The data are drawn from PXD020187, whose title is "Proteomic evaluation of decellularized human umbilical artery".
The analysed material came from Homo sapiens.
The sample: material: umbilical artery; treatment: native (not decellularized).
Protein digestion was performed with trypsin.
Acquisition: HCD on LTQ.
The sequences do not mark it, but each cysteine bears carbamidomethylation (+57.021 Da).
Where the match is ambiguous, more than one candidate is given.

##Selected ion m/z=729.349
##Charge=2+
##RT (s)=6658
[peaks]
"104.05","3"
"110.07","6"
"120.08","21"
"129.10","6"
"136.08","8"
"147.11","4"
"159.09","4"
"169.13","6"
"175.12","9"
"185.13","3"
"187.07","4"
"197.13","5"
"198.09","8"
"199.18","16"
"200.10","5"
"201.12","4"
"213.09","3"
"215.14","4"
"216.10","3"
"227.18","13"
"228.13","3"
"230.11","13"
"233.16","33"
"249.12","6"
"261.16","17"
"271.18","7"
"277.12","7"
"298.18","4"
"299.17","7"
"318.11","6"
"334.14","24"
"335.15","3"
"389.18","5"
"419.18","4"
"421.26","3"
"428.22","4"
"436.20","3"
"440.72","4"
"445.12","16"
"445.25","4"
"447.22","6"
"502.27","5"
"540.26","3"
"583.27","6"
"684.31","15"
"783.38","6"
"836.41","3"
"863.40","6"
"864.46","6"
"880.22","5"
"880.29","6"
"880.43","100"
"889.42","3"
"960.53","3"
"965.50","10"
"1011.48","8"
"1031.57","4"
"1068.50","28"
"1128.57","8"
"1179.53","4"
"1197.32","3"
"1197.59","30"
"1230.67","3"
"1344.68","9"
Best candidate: IFEGMPVTFTCR (very high, 99%)
Chemical formula: C65H100N16O18S2
Explained intensity: 57%
Source protein: Palladin (PALLD, Q8WX93)
Location: 1012-1023
Protein's organism: Homo sapiens
What each peak is: y7 880.43, a2 233.16, y9 1068.50, internal FEG 334.14, imm. F 120.08, b2 261.16, y5 684.31, y1 175.12, y8 1011.48, internal FE 277.12, y6 783.38, y7-NH3 863.40, internal PV-CO 169.13, b4 447.22, internal EGM 318.11, y4 583.27, internal TF 249.12, internal PV 197.13, y7(2+) 440.72, internal VT 201.12, internal EG 187.07, internal PVT 298.18, y10-H2O 1179.53, imm. M 104.05, y3 436.20, y2 335.15